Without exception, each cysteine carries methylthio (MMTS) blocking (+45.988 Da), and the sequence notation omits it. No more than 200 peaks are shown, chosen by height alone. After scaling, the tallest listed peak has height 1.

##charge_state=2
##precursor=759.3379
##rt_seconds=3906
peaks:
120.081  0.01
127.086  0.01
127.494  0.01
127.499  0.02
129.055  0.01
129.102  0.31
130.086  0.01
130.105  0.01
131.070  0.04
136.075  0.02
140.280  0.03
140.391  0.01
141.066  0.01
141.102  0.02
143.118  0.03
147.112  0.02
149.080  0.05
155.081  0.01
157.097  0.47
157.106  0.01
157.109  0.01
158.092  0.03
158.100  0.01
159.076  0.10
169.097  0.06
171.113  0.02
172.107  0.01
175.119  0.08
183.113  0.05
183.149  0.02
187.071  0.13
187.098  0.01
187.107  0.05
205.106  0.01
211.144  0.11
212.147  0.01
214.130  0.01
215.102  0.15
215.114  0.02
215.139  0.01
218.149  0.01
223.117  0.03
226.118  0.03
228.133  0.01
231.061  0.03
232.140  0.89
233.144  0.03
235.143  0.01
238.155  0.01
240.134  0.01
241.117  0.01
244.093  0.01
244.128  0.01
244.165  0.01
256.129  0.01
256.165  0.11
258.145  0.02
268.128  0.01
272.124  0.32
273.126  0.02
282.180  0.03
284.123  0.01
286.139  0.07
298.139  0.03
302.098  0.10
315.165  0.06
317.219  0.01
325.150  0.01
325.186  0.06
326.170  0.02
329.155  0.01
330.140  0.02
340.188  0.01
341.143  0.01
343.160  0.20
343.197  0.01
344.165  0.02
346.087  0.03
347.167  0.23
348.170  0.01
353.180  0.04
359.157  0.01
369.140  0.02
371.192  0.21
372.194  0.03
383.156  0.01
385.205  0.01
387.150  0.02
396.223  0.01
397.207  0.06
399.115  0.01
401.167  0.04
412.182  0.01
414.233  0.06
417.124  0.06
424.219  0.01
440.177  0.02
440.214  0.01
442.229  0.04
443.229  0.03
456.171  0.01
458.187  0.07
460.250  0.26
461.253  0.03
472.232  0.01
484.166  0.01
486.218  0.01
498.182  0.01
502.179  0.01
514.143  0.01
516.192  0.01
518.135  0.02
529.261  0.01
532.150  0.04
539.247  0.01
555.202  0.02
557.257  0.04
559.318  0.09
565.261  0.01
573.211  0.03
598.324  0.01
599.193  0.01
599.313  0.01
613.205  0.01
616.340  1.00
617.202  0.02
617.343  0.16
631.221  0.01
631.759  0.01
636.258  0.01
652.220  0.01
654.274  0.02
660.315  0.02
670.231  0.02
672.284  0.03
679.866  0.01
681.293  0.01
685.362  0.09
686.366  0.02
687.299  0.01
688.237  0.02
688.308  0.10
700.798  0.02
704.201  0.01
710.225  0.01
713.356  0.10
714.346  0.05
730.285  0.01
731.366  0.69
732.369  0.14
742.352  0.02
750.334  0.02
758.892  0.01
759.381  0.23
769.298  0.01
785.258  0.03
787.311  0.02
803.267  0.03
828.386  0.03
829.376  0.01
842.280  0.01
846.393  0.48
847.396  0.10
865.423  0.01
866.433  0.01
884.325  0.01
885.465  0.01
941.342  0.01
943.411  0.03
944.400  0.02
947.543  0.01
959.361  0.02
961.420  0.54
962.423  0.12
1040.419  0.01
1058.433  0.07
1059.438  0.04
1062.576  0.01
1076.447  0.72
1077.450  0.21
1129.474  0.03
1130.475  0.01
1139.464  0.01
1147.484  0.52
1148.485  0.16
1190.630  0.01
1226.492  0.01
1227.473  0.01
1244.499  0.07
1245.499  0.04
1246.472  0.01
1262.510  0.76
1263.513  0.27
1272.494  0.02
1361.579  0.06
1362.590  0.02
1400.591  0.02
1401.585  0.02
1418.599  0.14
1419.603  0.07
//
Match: VGVDADDDN(+0.98)GVLDGR
P(correct): 99%
Modified residues: deamidation on N9; Theoretical neutral mass: 1516.6641 Da; Precursor error: -1.9 ppm; Explained intensity: 83%; Cleavages seen: 14 of 14; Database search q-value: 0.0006; Source protein: PWI domain-containing protein (AXG93_4776s1050, A0A176VTI4); Residues: 619-633; Protein's organism: Marchantia polymorpha; Observed mass: 1516.661 Da; Order taken from the database: none
Peak annotations: a2 129.102 | a2 iso1 130.105 | b2 157.097 | y1-H2O 157.109 | y1-NH3 158.092 | DA-CO internal 159.076 | y1 175.119 | DA internal 187.071 | VD-CO internal 187.107 | y2-H2O 214.130 | VD internal 215.102 | y2-NH3 215.114 | DD internal 231.061 | y2 232.140 | y2 iso1 233.144 | b3-H2O 238.155 | b3 256.165 | GVD internal 272.124 | GVD internal iso1 273.126 | VDA internal 286.139 | DAD internal 302.098 | y3-H2O 329.155 | y3-NH3 330.140 | GVDA internal 343.160 | a4 343.197 | GVDA internal iso1 344.165 | DDD internal 346.087 | y3 347.167 | y3 iso1 348.170 | b4-H2O 353.180 | b4 371.192 | b4 iso1 372.194 | N(+0.98)GVL internal 385.205 | DN(+0.98)GV internal 387.150 | VDAD internal 401.167 | a5 414.233 | DADD internal 417.124 | b5-H2O 424.219 | b5 442.229 | y4 460.250 | y4 iso1 461.253 | a6 529.261 | b6-H2O 539.247 | b6 557.257 | y5 559.318 | y6-H2O 598.324 | y6-NH3 599.313 | y6 616.340 | y6 iso1 617.343 | y12^2+ 631.759 | b7-H2O 654.274 | b7 672.284 | y13^2+ 681.293 | y14-H2O^2+ 700.798 | y7-H2O 713.356 | y7-NH3 714.346 | y7 731.366 | y7 iso1 732.369 | p-H2O^2+ 750.334 | b8-H2O 769.298 | b8 787.311 | y8-H2O 828.386 | y8 846.393 | y8 iso1 847.396 | b9-H2O 884.325 | b10-H2O 941.342 | y9-H2O 943.411 | y9-NH3 944.400 | b10 959.361 | y9 961.420 | y9 iso1 962.423 | b11-H2O 1040.419 | b11 1058.433 | b11 iso1 1059.438 | y10 1076.447 | y10 iso1 1077.450 | y11-H2O 1129.474 | y11-H2O iso1 1130.475 | y11 1147.484 | y11 iso1 1148.485 | y12-H2O 1244.499 | y12-H2O iso1 1245.499 | y12 1262.510 | y12 iso1 1263.513 | y13 1361.579 | y13 iso1 1362.590 | y14-H2O 1400.591 | y14-H2O iso1 1401.585 | y14 1418.599 | y14 iso1 1419.603

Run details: The sample was prepared from Marchantia polymorpha. Proteolysis: trypsin. The instrument was Orbitrap Exploris 480, and the fragmentation method was HCD.